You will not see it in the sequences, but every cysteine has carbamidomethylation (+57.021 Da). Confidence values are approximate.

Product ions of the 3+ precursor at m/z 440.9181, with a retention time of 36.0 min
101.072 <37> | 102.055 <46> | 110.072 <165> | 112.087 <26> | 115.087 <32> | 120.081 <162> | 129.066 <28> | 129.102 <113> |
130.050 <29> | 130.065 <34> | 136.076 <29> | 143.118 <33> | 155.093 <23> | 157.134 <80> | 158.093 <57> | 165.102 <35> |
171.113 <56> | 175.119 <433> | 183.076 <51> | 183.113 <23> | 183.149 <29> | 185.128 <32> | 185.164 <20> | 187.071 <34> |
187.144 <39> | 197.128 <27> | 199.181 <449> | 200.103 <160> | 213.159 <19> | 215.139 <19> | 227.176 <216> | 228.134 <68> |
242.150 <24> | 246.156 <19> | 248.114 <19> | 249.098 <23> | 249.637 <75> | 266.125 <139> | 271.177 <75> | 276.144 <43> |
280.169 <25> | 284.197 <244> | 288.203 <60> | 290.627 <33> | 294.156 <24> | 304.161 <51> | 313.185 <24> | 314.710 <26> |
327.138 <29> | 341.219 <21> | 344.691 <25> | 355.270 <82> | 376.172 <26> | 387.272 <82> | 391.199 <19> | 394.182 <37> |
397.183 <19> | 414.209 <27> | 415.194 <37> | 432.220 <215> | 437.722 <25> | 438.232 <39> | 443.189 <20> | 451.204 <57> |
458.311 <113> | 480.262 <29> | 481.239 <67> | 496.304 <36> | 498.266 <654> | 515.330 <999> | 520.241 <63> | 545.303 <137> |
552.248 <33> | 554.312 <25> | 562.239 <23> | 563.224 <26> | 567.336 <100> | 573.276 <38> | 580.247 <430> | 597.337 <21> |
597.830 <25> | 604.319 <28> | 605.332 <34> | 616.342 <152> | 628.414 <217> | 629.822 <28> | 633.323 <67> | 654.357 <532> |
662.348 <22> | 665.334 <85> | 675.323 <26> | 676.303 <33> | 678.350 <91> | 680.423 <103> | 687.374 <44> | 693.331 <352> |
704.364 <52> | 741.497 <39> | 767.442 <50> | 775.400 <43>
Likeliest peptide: HQQGEIIGAVLR, confident
Mods: none | Formula: C57H97N19O17 | Bond coverage: 10 of 11 | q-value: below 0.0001 | Taxon: Frankia alni | Neutral mass: 1319.732 Da
Fragment ions:
  101.07 Q immonium
  102.06 E immonium
  110.07 H immonium
  112.09 R-NH3 immonium
  129.07 int. GA
  143.12 int. IG-CO
  158.09 y1-NH3
  171.11 int. IG
  175.12 y1
  185.16 int. VL-CO
  187.07 int. GE
  199.18 int. II-CO
  213.16 int. VL
  227.18 int. II
  228.13 int. GAV
  242.15 int. IGA
  248.11 b2-H2O
  249.10 b2-NH3
  266.13 b2
  271.18 y2-NH3
  284.20 int. IIG
  288.20 y2
  290.63 b5++
  314.71 y6++
  341.22 int. IGAV
  376.17 b3-H2O
  387.27 y3
  394.18 b3
  432.22 b8++
  443.19 int. QQGE
  451.20 b4
  458.31 y4
  515.33 y5
  562.24 b5-H2O
  563.22 b5-NH3
  580.25 b5
  628.41 y6
  665.33 a6
  675.32 b6-H2O
  676.30 b6-NH3
  693.33 b6
  741.50 y7
Apparently also in the isolation window: KFDELAAIQER/3 at m/z 440.57, with y2 304.16, b3 391.20, b4 520.24, y4 545.30, y5 616.34, b5 633.32, y6 687.37, b6 704.36, b7 775.40

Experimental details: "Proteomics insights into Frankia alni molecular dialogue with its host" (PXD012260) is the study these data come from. Sample from Frankia alni ACN14a. Sample conditions: strain: ACN14a. Digestion was done with trypsin. Instrument used: Q Exactive.